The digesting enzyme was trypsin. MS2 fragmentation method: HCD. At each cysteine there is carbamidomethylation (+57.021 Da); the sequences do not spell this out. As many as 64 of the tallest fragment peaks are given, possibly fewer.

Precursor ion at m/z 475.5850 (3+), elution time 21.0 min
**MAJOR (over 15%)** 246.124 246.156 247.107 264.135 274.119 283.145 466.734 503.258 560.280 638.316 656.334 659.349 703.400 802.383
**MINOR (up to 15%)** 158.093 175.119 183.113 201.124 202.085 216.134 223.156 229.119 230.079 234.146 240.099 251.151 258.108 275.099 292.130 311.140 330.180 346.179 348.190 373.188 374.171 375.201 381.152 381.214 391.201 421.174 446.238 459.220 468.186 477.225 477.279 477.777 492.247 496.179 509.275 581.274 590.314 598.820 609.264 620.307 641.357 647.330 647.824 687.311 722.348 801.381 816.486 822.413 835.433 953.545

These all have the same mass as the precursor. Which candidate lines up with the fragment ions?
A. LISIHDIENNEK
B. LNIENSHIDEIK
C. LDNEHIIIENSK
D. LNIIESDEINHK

Option C, LDNEHIIIENSK.

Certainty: 99%
Assigned peaks:
- a2, 201.12
- y2-H2O, 216.13
- b2, 229.12
- y2, 234.15
- y3-H2O, 330.18
- y3, 348.19
- internal NEH, 381.15
- y4-H2O, 459.22
- y8(2+), 477.28
- y8(2+) M+1, 477.78
- internal DNEH, 496.18
- a5, 581.27
- y5, 590.31
- y10(2+), 598.82
- b5, 609.26
- y11-H2O(2+), 647.33
- y11-NH3(2+), 647.82
- y11(2+), 656.33
- y6, 703.40
- b6, 722.35
- y7, 816.49
- b7, 835.43
- y8, 953.55
Looks chimeric with: FYEQFSK (2+), giving b2 311.14, y3 381.21, y4 509.28, y5 638.32, y6 801.38